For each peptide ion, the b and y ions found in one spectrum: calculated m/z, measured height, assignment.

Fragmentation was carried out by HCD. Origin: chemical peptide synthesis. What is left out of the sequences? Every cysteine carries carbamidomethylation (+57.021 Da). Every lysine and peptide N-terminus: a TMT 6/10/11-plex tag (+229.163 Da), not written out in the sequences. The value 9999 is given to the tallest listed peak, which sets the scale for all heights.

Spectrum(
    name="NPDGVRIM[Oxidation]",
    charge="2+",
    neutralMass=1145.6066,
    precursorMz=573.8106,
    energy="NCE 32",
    mzs=[166.053, 279.137, 296.168, 344.213, 434.746, 435.238, 441.266, 491.288, 556.293, 591.328, 613.314, 712.383, 803.408],
    intensities=[1463, 732, 244, 5854, 5854, 1219, 244, 1950, 9999, 5854, 1950, 1950, 3901],
    assignment=["y1", "y2", "y5²⁺", "b1", "b6²⁺", "y3", "b2", "b7²⁺", "b3", "y5", "b4", "b5", "y7"]
)

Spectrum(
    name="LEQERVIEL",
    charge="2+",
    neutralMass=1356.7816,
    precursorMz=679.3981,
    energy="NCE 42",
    mzs=[132.102, 261.145, 343.254, 443.253, 443.753, 472.297, 473.297, 492.787, 549.329, 600.355, 613.851, 629.398, 729.398, 758.441, 885.499, 886.499, 1015.542],
    intensities=[1200, 900, 5698, 9999, 4399, 7201, 1500, 1700, 1600, 8300, 1800, 2300, 3798, 400, 400, 1999, 2199],
    assignment=["y1", "y2", "b1", "b5²⁺", "y7²⁺", "b2", "y4", "b6²⁺", "b7²⁺", "b3", "b8²⁺", "y5", "b4", "y6", "b5", "y7", "y8"]
)

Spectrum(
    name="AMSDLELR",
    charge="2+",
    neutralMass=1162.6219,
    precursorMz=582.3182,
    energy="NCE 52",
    mzs=[175.119, 288.203, 301.207, 417.246, 432.248, 519.280, 530.330, 634.307, 645.357, 747.391, 876.433],
    intensities=[9501, 6498, 4599, 300, 1999, 1200, 1800, 9999, 200, 500, 100],
    assignment=["y1", "y2", "b1", "y3", "b2", "b3", "y4", "b4", "y5", "b5", "b6"]
)

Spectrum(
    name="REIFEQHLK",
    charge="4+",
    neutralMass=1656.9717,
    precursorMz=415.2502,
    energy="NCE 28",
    mzs=[193.639, 245.184, 258.161, 313.713, 376.276, 377.742, 388.237, 390.547, 428.242, 442.264, 452.758, 489.360, 515.798, 516.787, 572.340, 585.317, 626.419, 904.509, 1032.568],
    intensities=[100, 400, 200, 1300, 8798, 400, 500, 2600, 700, 200, 4099, 5497, 700, 9999, 400, 4499, 200, 200, 500],
    assignment=["b1²⁺", "y2²⁺", "b2²⁺", "y3²⁺", "y1", "y4²⁺", "b4²⁺", "b7³⁺", "b8³⁺", "y5²⁺", "b5²⁺", "y2", "y6²⁺", "b6²⁺", "y7²⁺", "b7²⁺", "y3", "b5", "b6"]
)

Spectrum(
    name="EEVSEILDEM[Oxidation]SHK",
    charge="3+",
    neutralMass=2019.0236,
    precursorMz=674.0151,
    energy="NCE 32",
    mzs=[257.171, 300.687, 359.213, 374.205, 376.276, 438.726, 488.255, 496.239, 513.335, 552.781, 587.324, 600.367, 609.323, 674.356, 747.402, 803.398, 822.885, 876.445, 916.482, 991.472, 1029.567, 1104.556, 1144.594, 1273.636],
    intensities=[1000, 600, 200, 600, 1700, 600, 300, 500, 1300, 300, 600, 1500, 100, 9999, 300, 3100, 100, 200, 1899, 400, 600, 100, 1100, 400],
    assignment=["y2²⁺", "y3²⁺", "b1", "y4²⁺", "y1", "y5²⁺", "b2", "y6²⁺", "y2", "y7²⁺", "b3", "y3", "y8²⁺", "b4", "y4", "b5", "b12²⁺", "y5", "b6", "y6", "b7", "y7", "b8", "b9"]
)

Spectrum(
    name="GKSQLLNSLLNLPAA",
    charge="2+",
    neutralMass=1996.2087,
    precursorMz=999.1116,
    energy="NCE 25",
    mzs=[258.145, 371.229, 643.895, 700.437, 756.979, 814.001, 870.543, 919.069, 954.588, 1085.708, 1399.867, 1512.951, 1626.994, 1740.078],
    intensities=[1400, 300, 200, 500, 1300, 4399, 9999, 200, 700, 100, 100, 200, 100, 300],
    assignment=["y3", "y4", "b8²⁺", "b9²⁺", "b10²⁺", "b11²⁺", "b12²⁺", "b13²⁺", "b14²⁺", "b6", "b9", "b10", "b11", "b12"]
)

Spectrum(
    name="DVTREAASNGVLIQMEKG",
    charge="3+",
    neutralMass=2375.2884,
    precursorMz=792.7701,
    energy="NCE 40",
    mzs=[345.197, 351.211, 415.732, 433.297, 444.266, 451.251, 486.769, 530.285, 545.313, 562.340, 587.307, 615.817, 665.352, 693.380, 721.894, 778.436, 821.439, 842.465, 934.523, 1047.607, 1059.563, 1173.606, 1203.697, 1230.628, 1329.696],
    intensities=[9999, 1701, 1064, 9252, 3298, 638, 958, 2234, 2446, 8085, 3935, 8725, 6913, 7236, 2978, 851, 5639, 745, 2446, 1383, 638, 638, 1701, 1489, 745],
    assignment=["b1", "b4²⁺", "b5²⁺", "y2", "b2", "b6²⁺", "b7²⁺", "b8²⁺", "b3", "y3", "b9²⁺", "b10²⁺", "b11²⁺", "y4", "b12²⁺", "b13²⁺", "y5", "b14²⁺", "y6", "y7", "b8", "b9", "y9", "b10", "b11"]
)

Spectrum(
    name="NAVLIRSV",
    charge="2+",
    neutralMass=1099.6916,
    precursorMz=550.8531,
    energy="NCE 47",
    mzs=[118.086, 205.118, 344.213, 361.219, 415.250, 448.798, 474.303, 492.314, 514.319, 587.388, 627.403, 686.456, 740.487, 757.493],
    intensities=[400, 900, 2500, 900, 8197, 700, 600, 200, 9999, 900, 6298, 400, 800, 1100],
    assignment=["y1", "y2", "b1", "y3", "b2", "b6²⁺", "y4", "b7²⁺", "b3", "y5", "b4", "y6", "b5", "y7"]
)

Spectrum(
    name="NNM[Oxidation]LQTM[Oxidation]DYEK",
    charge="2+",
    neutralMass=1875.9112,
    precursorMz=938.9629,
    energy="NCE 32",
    mzs=[344.213, 376.276, 458.256, 505.318, 605.291, 668.382, 718.376, 783.409, 846.434, 930.444, 947.482, 1031.492, 1159.550, 1209.544],
    intensities=[2500, 5834, 2084, 1250, 1250, 9999, 1666, 2084, 1666, 3332, 417, 1250, 833, 1250],
    assignment=["b1", "y1", "b2", "y2", "b3", "y3", "b4", "y4", "b5", "y5", "b6", "y6", "y7", "b8"]
)

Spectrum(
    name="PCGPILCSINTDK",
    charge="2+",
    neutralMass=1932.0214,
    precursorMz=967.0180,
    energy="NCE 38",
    mzs=[327.223, 376.276, 487.254, 491.303, 544.275, 592.350, 641.328, 706.393, 754.412, 819.477, 867.496, 906.509, 1027.527, 1066.540, 1114.559, 1179.624, 1227.643, 1292.708, 1341.686, 1389.761, 1442.733, 1446.782, 1557.760, 1606.813],
    intensities=[200, 9999, 2700, 1200, 2600, 1400, 600, 1899, 2700, 600, 1999, 1000, 900, 1000, 900, 900, 500, 100, 400, 400, 100, 400, 700, 100],
    assignment=["b1", "y1", "b2", "y2", "b3", "y3", "b4", "y4", "b5", "y5", "b6", "y6", "b7", "y7", "b8", "y8", "b9", "y9", "b10", "y10", "b11", "y11", "b12", "y12"]
)

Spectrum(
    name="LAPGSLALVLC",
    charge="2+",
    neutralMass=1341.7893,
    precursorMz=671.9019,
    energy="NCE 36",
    mzs=[179.048, 292.133, 414.291, 655.398, 768.482, 839.519, 952.603, 1051.671],
    intensities=[5698, 2600, 2900, 3300, 3798, 9999, 6601, 3300],
    assignment=["y1", "y2", "b2", "b5", "b6", "b7", "b8", "b9"]
)

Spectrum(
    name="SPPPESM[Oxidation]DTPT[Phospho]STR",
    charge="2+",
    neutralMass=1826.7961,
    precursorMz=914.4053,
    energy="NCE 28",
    mzs=[175.119, 276.167, 317.202, 363.199, 641.265, 737.403, 742.313, 756.308, 824.435, 1086.497, 1187.545, 1511.608],
    intensities=[1100, 700, 9999, 3899, 1400, 900, 1800, 3501, 3000, 3501, 1200, 2099],
    assignment=["y1", "y2", "b1", "y3", "y5", "b5", "y6", "y13²⁺", "b6", "b8", "b9", "y13"]
)

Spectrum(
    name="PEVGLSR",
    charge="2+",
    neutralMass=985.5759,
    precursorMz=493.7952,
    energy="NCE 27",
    mzs=[175.119, 262.151, 432.257, 456.266, 531.325, 555.334, 612.355, 660.367, 725.440, 812.472],
    intensities=[9999, 500, 1400, 7402, 6298, 2099, 2800, 500, 5000, 3701],
    assignment=["y1", "y2", "y4", "b2", "y5", "b3", "b4", "y6", "b5", "b6"]
)

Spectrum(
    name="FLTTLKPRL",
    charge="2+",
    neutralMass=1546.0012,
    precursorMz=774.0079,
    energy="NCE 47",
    mzs=[377.239, 385.256, 490.323, 591.370, 692.418, 742.514, 805.502, 855.598, 1057.693, 1170.777],
    intensities=[9999, 4099, 2800, 2700, 3200, 1600, 1200, 900, 2800, 1500],
    assignment=["b1", "y3", "b2", "b3", "b4", "y4", "b5", "y5", "y7", "y8"]
)